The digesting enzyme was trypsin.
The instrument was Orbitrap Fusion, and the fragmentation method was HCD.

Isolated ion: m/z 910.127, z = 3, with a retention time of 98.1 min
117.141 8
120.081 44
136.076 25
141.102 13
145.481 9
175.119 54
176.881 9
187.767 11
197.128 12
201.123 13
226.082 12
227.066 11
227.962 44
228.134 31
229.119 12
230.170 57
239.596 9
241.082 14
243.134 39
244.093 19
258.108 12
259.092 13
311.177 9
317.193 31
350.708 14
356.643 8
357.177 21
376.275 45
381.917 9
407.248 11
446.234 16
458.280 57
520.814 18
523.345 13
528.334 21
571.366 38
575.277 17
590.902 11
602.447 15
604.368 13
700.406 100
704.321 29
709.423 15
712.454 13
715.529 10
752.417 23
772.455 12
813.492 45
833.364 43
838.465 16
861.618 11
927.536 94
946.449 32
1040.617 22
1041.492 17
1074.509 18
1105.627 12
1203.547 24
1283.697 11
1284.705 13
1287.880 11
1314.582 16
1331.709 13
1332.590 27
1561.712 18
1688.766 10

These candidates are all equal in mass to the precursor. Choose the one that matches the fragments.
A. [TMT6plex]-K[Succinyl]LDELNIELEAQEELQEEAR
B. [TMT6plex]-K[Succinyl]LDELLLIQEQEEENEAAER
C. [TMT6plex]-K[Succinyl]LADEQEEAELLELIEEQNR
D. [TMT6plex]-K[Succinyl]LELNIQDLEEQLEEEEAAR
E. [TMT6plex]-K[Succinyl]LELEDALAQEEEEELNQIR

D, [TMT6plex]-K[Succinyl]LELNIQDLEEQLEEEEAAR. Matches (b and y ions) = 4 for A, 5 for B, 3 for C, 21 for D and 7 for E.

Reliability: highly likely
Ion assignments: {"y1": 175.119, "internal DL-28": 201.123, "internal LN": 228.134, "internal DL": 229.119, "cleaved tag": 230.170, "internal EE-18": 241.082, "internal LE": 243.134, "internal QD": 244.093, "internal EQ": 258.108, "internal EE": 259.092, "y3": 317.193, "b3^2": 350.708, "internal ELN": 357.177, "b4^2": 407.248, "y4": 446.234, "b1": 458.280, "b6^2": 520.814, "b2": 571.366, "y5": 575.277, "b3": 700.406, "y6": 704.321, "b4": 813.492, "y7": 833.364, "b5": 927.536, "y8": 946.449, "b6": 1040.617, "y9": 1074.509, "y10": 1203.547, "b8": 1283.697, "b8 isotope": 1284.705, "y11-18": 1314.582, "y11": 1332.590, "y14": 1688.766}